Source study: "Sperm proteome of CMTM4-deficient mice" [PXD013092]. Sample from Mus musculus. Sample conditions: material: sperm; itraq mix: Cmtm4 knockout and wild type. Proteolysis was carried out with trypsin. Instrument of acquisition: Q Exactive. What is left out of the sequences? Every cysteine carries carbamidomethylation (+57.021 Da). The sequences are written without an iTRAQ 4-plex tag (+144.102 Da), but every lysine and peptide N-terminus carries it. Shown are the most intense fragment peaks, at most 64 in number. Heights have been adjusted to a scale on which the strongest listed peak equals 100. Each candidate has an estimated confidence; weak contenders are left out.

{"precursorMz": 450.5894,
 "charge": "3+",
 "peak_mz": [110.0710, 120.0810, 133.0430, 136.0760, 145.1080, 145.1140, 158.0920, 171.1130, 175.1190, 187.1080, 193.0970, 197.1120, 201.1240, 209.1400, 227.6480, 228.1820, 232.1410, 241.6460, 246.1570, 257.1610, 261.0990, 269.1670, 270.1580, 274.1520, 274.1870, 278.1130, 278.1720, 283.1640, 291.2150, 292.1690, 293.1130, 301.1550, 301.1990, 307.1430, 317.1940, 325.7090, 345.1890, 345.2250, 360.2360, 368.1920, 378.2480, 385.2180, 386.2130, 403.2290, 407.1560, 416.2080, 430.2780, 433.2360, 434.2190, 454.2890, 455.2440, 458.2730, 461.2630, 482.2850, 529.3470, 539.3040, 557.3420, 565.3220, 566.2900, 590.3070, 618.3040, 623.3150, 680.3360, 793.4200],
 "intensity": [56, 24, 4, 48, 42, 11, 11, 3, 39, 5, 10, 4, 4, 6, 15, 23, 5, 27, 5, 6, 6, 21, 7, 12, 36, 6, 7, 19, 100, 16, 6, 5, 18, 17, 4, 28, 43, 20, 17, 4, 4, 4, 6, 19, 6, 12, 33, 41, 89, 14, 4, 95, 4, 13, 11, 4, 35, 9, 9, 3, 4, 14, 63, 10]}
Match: EALVLGGYEVR
Certainty: 99%
Monoisotopic mass: 1348.7473 Da
Precursor mass error: -0.7 ppm
Matched intensity: 44%
Backbone bonds with an ion: 10 of 10
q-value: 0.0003
Protein match: Phenylethanolamine N-methyltransferase (Pnmt, P40935)
Location: 252-262
Neutral mass: 1348.746 Da
Stretches of unproven order: none
Interpreted peaks: 136.0760 Y immonium, 145.1080 cleaved tag, 158.0920 y1-NH3, 175.1190 y1, 246.1570 a1, 257.1610 y2-NH3, 274.1520 b1, 274.1870 y2, 278.1130 GGY internal, 317.1940 a2, 345.1890 b2, 385.2180 y3-H2O, 403.2290 y3, 407.1560 GGYE internal, 430.2780 a3, 458.2730 b3, 529.3470 a4, 557.3420 b4, 566.2900 y4, 623.3150 y5, 680.3360 y6, 793.4200 y7